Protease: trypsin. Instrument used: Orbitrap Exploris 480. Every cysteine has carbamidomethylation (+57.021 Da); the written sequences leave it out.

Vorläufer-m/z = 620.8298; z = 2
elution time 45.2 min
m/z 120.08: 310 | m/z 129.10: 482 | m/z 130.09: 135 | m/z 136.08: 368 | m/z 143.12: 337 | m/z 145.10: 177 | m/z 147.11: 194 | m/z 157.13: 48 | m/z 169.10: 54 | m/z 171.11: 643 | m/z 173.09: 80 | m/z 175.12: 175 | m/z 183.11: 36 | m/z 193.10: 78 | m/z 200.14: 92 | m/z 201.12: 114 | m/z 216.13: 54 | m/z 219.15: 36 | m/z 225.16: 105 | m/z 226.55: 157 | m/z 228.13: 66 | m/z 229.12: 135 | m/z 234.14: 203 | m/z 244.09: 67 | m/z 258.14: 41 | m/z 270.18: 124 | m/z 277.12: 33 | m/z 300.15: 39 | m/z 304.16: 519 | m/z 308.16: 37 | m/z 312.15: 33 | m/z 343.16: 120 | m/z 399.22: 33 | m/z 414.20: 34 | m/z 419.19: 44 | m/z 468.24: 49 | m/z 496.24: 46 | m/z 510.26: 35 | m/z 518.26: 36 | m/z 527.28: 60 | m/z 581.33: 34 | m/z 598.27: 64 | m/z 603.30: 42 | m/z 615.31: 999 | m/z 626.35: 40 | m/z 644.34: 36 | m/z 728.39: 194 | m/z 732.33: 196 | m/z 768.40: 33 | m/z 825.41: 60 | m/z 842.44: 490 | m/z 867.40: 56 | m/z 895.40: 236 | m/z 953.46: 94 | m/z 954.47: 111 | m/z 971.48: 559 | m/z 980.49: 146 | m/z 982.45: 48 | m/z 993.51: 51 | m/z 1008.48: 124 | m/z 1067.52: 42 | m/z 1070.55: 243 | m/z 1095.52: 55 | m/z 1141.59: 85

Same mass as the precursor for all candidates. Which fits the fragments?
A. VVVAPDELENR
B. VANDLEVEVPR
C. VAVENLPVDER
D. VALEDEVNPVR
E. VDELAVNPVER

C, that is, VAVENLPVDER. The b and y ion matches total 3 for A, 5 for B, 15 for C, 4 for D and 3 for E.

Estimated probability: 0.99
Peak assignments: 615.31 is y5, 171.11 is b2, 971.48 is y8, 304.16 is y2, 842.44 is y7, 143.12 is a2, 1070.55 is y9, 728.39 is y6, 175.12 is y1, 229.12 is internal VE, 270.18 is b3, 343.16 is internal VEN, 201.12 is internal VE-CO, 954.47 is y8-H2O isotope, 953.46 is y8-H2O, 200.14 is internal NL-CO, 1141.59 is y10, 244.09 is internal EN, 228.13 is internal NL, 825.41 is y7-NH3, 496.24 is b5-NH3, 419.19 is y3, 626.35 is b6, 300.15 is internal AVE, 308.16 is y5 2+, 518.26 is y4, 414.20 is internal AVEN, 312.15 is internal PVD, 399.22 is b4